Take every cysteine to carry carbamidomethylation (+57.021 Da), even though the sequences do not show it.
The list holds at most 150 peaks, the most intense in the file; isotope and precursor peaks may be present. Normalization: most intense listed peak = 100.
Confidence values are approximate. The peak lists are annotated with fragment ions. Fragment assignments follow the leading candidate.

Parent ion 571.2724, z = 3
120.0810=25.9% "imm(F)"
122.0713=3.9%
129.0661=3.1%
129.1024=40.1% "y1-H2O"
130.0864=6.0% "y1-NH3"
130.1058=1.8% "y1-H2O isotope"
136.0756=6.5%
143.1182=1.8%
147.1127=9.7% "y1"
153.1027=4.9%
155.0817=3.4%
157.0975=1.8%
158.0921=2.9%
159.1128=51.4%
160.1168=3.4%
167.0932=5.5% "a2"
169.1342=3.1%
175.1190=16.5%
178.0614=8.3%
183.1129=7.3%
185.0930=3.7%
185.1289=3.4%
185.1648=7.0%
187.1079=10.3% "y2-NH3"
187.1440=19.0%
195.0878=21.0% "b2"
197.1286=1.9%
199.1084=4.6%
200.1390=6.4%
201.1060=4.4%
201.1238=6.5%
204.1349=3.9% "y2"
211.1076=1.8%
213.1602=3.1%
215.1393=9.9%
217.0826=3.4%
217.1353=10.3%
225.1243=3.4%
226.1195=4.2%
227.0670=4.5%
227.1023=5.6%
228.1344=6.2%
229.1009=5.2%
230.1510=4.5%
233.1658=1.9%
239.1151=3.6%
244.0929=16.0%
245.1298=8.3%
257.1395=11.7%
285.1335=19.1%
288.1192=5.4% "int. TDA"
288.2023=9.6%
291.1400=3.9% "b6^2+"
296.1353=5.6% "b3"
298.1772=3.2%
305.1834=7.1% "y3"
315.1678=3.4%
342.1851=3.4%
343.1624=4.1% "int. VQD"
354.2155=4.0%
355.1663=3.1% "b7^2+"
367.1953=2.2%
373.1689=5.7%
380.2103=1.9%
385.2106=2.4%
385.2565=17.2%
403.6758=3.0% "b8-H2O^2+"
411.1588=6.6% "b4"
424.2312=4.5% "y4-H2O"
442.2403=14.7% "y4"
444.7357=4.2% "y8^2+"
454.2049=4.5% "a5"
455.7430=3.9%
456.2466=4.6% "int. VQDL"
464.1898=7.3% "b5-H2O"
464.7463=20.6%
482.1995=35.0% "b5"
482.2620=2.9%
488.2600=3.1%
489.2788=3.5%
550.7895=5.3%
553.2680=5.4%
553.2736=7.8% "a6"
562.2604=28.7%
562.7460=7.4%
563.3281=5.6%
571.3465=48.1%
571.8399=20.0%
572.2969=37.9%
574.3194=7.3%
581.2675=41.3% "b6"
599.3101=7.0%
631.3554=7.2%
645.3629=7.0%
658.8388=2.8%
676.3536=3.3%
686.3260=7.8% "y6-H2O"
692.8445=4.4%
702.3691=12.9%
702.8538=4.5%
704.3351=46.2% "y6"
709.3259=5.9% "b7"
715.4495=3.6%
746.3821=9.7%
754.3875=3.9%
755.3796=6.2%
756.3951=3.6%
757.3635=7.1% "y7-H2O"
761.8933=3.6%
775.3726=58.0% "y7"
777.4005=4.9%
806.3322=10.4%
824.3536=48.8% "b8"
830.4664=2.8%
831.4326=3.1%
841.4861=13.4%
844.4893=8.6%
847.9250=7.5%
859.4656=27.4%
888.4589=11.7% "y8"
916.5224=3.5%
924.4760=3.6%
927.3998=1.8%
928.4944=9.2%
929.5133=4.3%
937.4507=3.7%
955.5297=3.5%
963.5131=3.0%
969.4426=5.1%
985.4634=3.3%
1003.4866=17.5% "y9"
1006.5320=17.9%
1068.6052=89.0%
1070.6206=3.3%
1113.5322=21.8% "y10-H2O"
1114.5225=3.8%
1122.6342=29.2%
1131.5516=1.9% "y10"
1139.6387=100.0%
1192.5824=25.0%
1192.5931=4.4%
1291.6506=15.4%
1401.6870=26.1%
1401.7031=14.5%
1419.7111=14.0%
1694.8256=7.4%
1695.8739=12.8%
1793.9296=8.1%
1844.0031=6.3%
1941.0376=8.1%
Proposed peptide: GHTDAVQDLAFDHTGK
Estimated probability: 0.99
Modified residues: none; Chemical formula: C73H110N22O26; Theoretical neutral mass: 1710.7962 Da; Precursor mass error: -0.5 ppm; Cleavages seen: 13 of 15; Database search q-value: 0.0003; Protein match: Lissencephaly-1 homolog (v1g242515, A7S338); Protein's organism: Nematostella vectensis; Precursor neutral mass: 1710.795 Da

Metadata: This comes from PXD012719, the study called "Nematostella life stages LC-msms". The sample was sourced from Nematostella vectensis. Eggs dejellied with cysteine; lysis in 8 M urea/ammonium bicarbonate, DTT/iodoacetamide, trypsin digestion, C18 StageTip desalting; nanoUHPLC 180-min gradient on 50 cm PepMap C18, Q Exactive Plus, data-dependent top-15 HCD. Cleaved with trypsin. The software merged each recognised isotope cluster into one peak at charge 1.